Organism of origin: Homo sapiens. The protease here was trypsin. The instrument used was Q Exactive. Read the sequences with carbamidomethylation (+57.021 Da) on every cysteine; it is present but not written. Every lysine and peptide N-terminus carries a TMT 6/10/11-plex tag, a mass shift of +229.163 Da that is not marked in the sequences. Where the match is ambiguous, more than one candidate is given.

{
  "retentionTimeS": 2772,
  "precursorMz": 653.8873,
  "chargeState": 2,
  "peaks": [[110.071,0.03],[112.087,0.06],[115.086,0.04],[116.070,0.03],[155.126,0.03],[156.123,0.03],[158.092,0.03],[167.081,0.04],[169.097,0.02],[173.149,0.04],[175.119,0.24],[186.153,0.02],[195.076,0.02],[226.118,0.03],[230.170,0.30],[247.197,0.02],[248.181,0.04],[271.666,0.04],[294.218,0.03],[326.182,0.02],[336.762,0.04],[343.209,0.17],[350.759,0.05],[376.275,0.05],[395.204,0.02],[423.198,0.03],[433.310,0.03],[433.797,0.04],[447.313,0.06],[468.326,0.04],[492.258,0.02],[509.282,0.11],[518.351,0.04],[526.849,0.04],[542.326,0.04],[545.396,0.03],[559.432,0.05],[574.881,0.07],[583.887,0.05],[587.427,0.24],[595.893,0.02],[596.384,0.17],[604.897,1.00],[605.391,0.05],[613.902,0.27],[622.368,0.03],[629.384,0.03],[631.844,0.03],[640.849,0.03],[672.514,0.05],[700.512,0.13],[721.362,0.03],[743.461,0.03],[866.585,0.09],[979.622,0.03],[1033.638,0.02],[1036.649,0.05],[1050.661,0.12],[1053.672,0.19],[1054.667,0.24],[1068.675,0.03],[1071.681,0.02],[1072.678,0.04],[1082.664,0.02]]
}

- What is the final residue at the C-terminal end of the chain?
  Arginine [R].

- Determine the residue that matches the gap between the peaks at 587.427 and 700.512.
  Observed difference: 113.085. Matching residue: leucine or isoleucine (L/I). Residue mass: 113.084.

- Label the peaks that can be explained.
  175.119 [y1 +R], 343.209 [y3 +PA], 587.427 [b1 +K], 700.512 [b2 +L], 158.092 [y1-NH3], 326.182 [y3-NH3], 509.282 [y5-H3PO4], 622.368 [y6-H3PO4], 866.585 [b4-H3PO4], 433.797 [b4-H3PO4++], 559.432 [a1], 672.514 [a2], 604.897 [precursor-H3PO4++], 169.097 [int. PA], 112.087 [immonium R-NH3], 230.170 [tag ion]

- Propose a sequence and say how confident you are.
  KLPS[+79.9663]PAR (prob. 98%)

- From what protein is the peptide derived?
  Kinesin-like protein KIF1A (KIF1A, Q12756), residues 1545 to 1551.

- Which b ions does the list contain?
  b1 and b2.